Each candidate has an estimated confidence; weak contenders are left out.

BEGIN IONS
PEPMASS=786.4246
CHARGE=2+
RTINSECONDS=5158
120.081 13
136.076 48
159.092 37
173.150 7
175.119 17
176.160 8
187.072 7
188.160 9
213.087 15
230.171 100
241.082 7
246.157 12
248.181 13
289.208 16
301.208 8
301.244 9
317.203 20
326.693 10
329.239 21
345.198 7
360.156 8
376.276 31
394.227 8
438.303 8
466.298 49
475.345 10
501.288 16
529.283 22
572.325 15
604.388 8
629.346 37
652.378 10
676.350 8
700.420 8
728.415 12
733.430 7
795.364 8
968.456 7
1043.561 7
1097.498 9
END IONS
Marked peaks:
376.276,y1
475.345,y2
604.388,y3
733.430,y4
1043.561,y6
317.203,b1
529.283,b3
676.350,b4
968.456,b6
1097.498,b7
289.208,a1
501.288,a3
360.156,int PDF
120.081,immonium F
136.076,immonium Y
230.171,intact tag
Peptide: (tmt)-SPDFYEEVK(tmt)
Reliability: 0.99
Other candidates: none
Mods: a TMT 6/10/11-plex tag on the N-terminus and a TMT 6/10/11-plex tag on K9 | Precursor mass error: +3.9 ppm | Explained intensity: 49% | Bonds covered: 7 of 8 | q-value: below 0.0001 | Protein: Dedicator of cytokinesis protein 8 (Dock8, Q8C147) | Taxon: Mus musculus | Measured neutral mass: 1570.835 Da

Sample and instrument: The sample derives from Mus musculus. The sample: material: spinal cord, Triton X-100 insoluble fraction; extract: 0.5% Triton X-100 insoluble fraction. Proteolysis: trypsin. The spectra were recorded on Orbitrap Fusion Lumos.